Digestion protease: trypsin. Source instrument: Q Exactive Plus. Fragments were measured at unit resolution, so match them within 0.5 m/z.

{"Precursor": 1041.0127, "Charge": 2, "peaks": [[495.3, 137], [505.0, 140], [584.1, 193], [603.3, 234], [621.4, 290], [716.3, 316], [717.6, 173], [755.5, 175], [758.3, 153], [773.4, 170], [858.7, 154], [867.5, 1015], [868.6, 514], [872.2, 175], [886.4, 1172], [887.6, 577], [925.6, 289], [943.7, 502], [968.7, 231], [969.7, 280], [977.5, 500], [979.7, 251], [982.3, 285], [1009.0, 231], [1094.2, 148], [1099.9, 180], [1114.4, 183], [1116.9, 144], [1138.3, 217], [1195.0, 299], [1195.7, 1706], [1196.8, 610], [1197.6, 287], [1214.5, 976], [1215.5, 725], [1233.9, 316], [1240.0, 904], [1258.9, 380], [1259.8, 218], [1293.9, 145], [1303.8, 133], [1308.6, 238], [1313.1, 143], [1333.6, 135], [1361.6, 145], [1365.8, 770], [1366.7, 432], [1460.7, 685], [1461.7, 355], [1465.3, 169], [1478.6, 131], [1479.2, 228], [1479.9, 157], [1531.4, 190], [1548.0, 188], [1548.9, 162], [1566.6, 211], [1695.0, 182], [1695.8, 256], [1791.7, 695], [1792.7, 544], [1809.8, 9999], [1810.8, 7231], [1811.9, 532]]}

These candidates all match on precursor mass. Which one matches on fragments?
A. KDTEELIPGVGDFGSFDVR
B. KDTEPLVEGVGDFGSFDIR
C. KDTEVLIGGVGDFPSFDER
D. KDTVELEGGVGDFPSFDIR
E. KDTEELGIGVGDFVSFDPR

Answer: E

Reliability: 0.99
What each peak is: y5 at 621.4; b6 at 716.3; y7 at 867.5; b8 at 886.4; b9-H2O at 925.6; b9 at 943.7; y8 at 982.3; y11 at 1195.7; b12 at 1214.5; b12 13C at 1215.5; y12 at 1308.6; y13 at 1365.8; y13 13C at 1366.7; b17-H2O at 1791.7; b17 at 1809.8; b17 13C at 1810.8